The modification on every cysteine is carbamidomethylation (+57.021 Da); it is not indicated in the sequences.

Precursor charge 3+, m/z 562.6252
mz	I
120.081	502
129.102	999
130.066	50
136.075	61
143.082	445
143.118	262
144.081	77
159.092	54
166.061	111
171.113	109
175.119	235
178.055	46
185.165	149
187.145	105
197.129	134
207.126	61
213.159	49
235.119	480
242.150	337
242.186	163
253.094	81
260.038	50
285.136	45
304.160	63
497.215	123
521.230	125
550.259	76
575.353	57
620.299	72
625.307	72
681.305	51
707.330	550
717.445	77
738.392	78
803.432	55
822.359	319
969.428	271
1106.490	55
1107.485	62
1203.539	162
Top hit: AAVLKPHFN[+0.9840]SVWCR
Match confidence: almost certain, 99%
Source protein: Uncharacterized protein (LtaPh_2209500, A0A640KGX4)
Taxon: Leishmania tarentolae
Precursor neutral mass: 1684.854 Da
Fragment annotation: y5 = 707.330, F immonium = 120.081, int(PH) = 235.119, b2 = 143.082, b3 = 242.150, y6 = 822.359, y7 = 969.428, int(AV-CO) = 143.118, y1 = 175.119, int(LK) = 242.186, y9 = 1203.539, int(VL-CO) = 185.165, y3 = 521.230, int(PHFN[+0.9840]) = 497.215, int(AV) = 171.113, b7 = 717.445, y4 = 620.299, y8+i = 1107.485, int(PH-CO) = 207.126, y8 = 1106.490, W immonium = 159.092, int(VL) = 213.159, int(HF) = 285.136

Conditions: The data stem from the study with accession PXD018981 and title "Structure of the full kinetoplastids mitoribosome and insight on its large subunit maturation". The study covers Leishmania tarentolae and Trypanosoma cruzi cruzi. Cleaved with trypsin. The peptide ions were fragmented by HCD; the mass spectrometer was Q Exactive.